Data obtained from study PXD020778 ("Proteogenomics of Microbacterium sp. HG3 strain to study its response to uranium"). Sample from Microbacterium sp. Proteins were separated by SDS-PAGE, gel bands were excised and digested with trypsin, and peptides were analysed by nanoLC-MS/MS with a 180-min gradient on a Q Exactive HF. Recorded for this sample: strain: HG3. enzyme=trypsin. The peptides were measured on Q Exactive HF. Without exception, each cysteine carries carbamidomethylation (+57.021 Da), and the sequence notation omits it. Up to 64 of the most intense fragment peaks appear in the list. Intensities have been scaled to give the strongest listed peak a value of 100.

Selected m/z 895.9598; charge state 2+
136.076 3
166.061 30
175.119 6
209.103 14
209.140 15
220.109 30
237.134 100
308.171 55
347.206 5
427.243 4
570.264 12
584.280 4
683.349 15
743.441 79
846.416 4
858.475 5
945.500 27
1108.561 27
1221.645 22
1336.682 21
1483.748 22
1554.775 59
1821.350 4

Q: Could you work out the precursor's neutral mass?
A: The neutral mass is 1789.905 Da, from (m/z − 1.00728) × 2.

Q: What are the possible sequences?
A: VHAFDLYSDPVTVATR
ID confidence: 99%

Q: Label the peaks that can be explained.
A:
175.119: y1
347.206: y3
743.441: y7
858.475: y8
945.500: y9
1108.561: y10
1221.645: y11
1336.682: y12
1483.748: y13
1554.775: y14
237.134: b2
308.171: b3
570.264: b5
683.349: b6
846.416: b7
209.140: a2
209.103: internal-HA
136.076: Y immonium

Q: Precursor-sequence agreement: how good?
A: Theoretical m/z 895.9572; mass error +2.9 ppm.

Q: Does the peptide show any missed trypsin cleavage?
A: None were missed.

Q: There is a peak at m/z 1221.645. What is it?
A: m/z: 1221.645 | Ion: y11 | Description: the last 11 residues (LYSDPVTVATR), charge 1+

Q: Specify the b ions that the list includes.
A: b2, b3, b5, b6 and b7.